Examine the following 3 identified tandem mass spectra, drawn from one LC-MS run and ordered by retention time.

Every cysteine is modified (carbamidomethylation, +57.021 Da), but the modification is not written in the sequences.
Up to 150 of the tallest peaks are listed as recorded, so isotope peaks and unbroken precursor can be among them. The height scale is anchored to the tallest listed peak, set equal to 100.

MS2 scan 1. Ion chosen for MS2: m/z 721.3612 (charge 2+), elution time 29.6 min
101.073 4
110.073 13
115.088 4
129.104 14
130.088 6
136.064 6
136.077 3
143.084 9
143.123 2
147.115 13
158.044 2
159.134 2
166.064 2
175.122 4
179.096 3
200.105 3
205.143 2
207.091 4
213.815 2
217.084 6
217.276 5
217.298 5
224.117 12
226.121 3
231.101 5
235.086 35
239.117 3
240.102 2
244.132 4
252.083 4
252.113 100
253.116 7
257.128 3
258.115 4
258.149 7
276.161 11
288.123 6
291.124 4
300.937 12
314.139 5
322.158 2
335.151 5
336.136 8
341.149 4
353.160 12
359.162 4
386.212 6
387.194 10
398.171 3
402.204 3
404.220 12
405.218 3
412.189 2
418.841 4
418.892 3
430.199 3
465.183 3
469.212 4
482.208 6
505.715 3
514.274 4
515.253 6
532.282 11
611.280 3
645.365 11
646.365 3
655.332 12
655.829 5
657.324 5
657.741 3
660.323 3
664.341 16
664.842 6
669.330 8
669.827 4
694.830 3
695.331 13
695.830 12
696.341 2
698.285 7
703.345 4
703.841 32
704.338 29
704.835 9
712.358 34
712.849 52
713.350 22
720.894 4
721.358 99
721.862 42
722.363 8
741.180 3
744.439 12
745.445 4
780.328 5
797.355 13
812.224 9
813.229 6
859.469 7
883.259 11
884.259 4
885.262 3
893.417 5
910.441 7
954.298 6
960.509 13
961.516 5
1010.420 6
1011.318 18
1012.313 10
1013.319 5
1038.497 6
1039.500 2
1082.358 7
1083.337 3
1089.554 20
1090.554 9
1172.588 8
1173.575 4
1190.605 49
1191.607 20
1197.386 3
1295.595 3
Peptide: NHTETDVLQQEK [very high]
Elemental formula: C59H96N18O24
Calculated mass: 1440.6845 Da
Mass error: +16.2 ppm
Source protein: Chromosome partition protein Smc (smc, A0A2X0QQ28)
Species: Brochothrix thermosphacta
Observed mass: 1440.708 Da
Order not shown by the fragments: none
Assignments: y1 = 147.12, y2 = 276.16, y3 = 404.22, y4 = 532.28, y5 = 645.37, y6 = 744.44, y7 = 859.47, y8 = 960.51, y9 = 1089.55, y10 = 1190.61, y11(2+) = 664.34, b2 = 252.11, b3 = 353.16, b4 = 482.21, b6 = 698.29, b7 = 797.36, b8 = 910.44, b9 = 1038.50, b11 = 1295.60, y1-18 = 129.10, y1-17 = 130.09, y2-18 = 258.15, y3-18 = 386.21, y3-17 = 387.19, y4-18 = 514.27, y4-17 = 515.25, y10-18 = 1172.59, y10-17 = 1173.58, y11-18(2+) = 655.33, b2-17 = 235.09, b3-18 = 335.15, b3-17 = 336.14, b4-17 = 465.18, b7-17 = 780.33, b8-17 = 893.42, a2 = 224.12, precursor-18(2+) = 712.36, precursor-17(2+) = 712.85, precursor(2+) = 721.36, int(TD) = 217.08, int(TE) = 231.10, int(HT) = 239.12, int(QQ) = 257.13, int(HTET) = 469.21, Imm-Q = 101.07, Imm-H = 110.07, b2 M+1 = 253.12, y5 M+1 = 646.37, y11-18(2+) M+1 = 655.83, y11(2+) M+1 = 664.84, precursor-17(2+) M+1 = 713.35, precursor(2+) M+1 = 721.86, precursor(2+) M+2 = 722.36, y6 M+1 = 745.45, y8 M+1 = 961.52, b9 M+1 = 1039.50, y9 M+1 = 1090.55, y10 M+1 = 1191.61

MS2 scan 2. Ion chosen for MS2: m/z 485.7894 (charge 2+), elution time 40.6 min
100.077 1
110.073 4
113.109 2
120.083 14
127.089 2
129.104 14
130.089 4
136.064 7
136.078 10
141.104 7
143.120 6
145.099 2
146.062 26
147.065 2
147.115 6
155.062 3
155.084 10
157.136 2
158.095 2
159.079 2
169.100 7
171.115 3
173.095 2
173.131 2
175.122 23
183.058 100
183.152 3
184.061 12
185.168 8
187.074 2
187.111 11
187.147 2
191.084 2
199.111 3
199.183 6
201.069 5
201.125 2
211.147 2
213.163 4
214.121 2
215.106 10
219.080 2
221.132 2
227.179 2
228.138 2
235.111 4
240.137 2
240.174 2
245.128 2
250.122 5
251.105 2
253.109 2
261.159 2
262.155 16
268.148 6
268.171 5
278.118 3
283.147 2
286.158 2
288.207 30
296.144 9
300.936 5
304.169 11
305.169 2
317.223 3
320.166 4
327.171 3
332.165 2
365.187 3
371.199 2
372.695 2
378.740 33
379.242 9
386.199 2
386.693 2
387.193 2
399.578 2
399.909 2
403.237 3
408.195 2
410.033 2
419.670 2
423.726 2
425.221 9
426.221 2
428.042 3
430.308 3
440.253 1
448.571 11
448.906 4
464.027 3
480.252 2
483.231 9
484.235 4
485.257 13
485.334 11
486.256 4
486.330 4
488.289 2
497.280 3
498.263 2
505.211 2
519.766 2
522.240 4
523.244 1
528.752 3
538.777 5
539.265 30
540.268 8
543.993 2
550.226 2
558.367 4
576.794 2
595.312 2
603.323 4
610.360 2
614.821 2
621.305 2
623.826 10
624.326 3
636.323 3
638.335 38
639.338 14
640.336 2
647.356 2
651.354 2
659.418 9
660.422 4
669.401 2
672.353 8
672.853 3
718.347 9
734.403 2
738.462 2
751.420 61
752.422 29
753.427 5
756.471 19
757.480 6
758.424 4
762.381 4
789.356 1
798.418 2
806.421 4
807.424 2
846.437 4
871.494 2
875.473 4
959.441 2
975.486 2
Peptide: VDPTQIGIK [high]
Elemental formula: C43H75N11O14
Calculated mass: 969.5495 Da
Mass error: +15.2 ppm
Source protein: 2-C-methyl-D-erythritol 2,4-cyclodiphosphate synthase (ispF, A0A1D2JVB8)
Species: Brochothrix thermosphacta
Observed mass: 969.564 Da
Order not shown by the fragments: G7-I8
Assignments: y1 = 147.12, y3 = 317.22, y4 = 430.31, y5 = 558.37, y6 = 659.42, y7 = 756.47, y7(2+) = 378.74, y8 = 871.49, b2 = 215.11, y1-18 = 129.10, y1-17 = 130.09, y7-18 = 738.46, a2 = 187.11, y7(2+) M+1 = 379.24, y6 M+1 = 660.42, y7 M+1 = 757.48
Probably mixed in: LPGITEKDAEDIR (3+, m/z 486.27): y1 = 175.12, b2 = 211.15, b3 = 268.17, y2 = 288.21, y3 = 403.24, y6 = 718.35, y7 = 846.44, y8 = 975.49

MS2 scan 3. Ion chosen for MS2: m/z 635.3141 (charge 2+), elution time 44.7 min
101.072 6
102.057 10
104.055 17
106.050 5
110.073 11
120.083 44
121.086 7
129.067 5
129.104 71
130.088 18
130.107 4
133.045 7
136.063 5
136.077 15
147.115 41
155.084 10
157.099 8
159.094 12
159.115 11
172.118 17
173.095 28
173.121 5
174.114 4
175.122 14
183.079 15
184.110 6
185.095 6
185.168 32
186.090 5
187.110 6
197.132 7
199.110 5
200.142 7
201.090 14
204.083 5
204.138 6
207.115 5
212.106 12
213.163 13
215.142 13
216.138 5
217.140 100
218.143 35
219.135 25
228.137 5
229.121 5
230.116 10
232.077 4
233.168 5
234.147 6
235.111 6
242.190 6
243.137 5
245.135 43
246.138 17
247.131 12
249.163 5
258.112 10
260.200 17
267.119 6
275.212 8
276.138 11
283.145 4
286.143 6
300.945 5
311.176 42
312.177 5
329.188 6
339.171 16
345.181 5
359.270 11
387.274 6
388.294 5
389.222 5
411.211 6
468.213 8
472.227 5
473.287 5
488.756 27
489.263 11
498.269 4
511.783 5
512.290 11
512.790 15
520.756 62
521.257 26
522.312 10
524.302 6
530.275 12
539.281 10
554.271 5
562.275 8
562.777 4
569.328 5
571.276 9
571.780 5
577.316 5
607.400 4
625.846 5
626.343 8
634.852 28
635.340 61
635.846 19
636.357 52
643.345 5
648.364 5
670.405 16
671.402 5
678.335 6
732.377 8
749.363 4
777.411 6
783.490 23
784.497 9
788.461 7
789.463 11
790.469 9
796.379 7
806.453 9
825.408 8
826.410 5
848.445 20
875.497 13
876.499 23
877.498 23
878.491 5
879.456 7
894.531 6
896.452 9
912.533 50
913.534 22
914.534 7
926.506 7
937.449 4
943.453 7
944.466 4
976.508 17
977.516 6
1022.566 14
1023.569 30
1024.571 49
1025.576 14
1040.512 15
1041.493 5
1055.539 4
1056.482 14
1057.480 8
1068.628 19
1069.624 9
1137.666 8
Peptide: GATPFM[Oxidation]M[Oxidation]DLVR [high]
Elemental formula: C54H88N14O17S2
Calculated mass: 1268.5893 Da
Mass error: +19.1 ppm
Source protein: Hypoxanthine phosphoribosyltransferase (hpt, A0A1D2L0M0)
Species: Brochothrix thermosphacta
Observed mass: 1268.614 Da
Order not shown by the fragments: G1-A2, M6-D8, L9-V10
Assignments: y1 = 175.12, y3 = 387.27, y6 = 796.38, y7 = 943.45, y7(2+) = 472.23, y8 = 1040.51, y8(2+) = 520.76, y9(2+) = 571.28, b2 = 129.07, b3 = 230.12, y6-64 = 732.38, y8-64 = 976.51, y8-64(2+) = 488.76, y9-64(2+) = 539.28, y9-18(2+) = 562.28, b3-18 = 212.11, a2 = 101.07, Imm-M = 104.06, Imm-F = 120.08, Imm-F M+1 = 121.09, y8(2+) M+1 = 521.26, y9-18(2+) M+1 = 562.78, y9(2+) M+1 = 571.78, y8-64 M+1 = 977.52

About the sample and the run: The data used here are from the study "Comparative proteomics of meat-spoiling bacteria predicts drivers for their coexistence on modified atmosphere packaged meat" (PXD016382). Experimental condition: material: bacterial cells; medium: meat simulation medium; time: exponential growth phase. Protein digestion was performed with trypsin. Instrument: Q Exactive HF-X (fragmentation by HCD).